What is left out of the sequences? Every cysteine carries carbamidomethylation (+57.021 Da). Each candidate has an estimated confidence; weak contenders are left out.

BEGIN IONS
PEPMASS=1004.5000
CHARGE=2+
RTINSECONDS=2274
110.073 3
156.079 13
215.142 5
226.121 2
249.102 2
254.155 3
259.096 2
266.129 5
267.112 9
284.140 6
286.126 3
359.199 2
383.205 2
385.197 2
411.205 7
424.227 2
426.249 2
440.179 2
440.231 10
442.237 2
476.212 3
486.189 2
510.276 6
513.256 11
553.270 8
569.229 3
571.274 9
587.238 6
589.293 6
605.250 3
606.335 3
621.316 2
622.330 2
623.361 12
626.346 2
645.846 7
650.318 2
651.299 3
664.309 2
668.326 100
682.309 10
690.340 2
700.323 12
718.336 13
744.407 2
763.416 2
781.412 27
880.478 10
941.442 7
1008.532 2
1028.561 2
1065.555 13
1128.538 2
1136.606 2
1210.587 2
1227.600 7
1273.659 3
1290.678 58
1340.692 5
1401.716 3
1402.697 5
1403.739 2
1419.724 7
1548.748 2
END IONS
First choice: LTGSTEEPQGQVLPMGVQH, 99%
Modifications: none
Monoisotopic mass: 2006.9731 Da
Protein: Coiled-coil domain-containing protein 40 (CCDC40, Q4G0X9)
Taxon: Homo sapiens
Observed mass: 2006.985 Da
Order not shown by the fragments: L1-T2, G3-S4, P8-Q9
Fragment assignments:
y1	156.079
y2	284.140
y3	383.205
y4	440.231
y5	571.274
y6	668.326
y7	781.412
y8	880.478
y9	1008.532
y10	1065.555
y12	1290.678
y12(2+)	645.846
y13	1419.724
y14	1548.748
b2	215.142
b4	359.199
b6	589.293
b7	718.336
b11	1128.538
b12	1227.600
b13	1340.692
y2-H2O	266.129
y2-NH3	267.112
y6-NH3	651.299
y12-NH3	1273.659
y13-H2O	1401.716
y13-NH3	1402.697
b3-H2O	254.155
b5-H2O	442.237
b7-H2O	700.323
b12-NH3	1210.587
a7	690.340
internal PQ	226.121
internal EE	259.096
internal PMG	286.126
internal PMGV	385.197
internal PQGQ	411.205
internal PQGQV	510.276
internal PMGVQ	513.256
internal PQGQVL	623.361
imm H	110.073

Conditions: Taxon: Homo sapiens. The fragments were produced by HCD.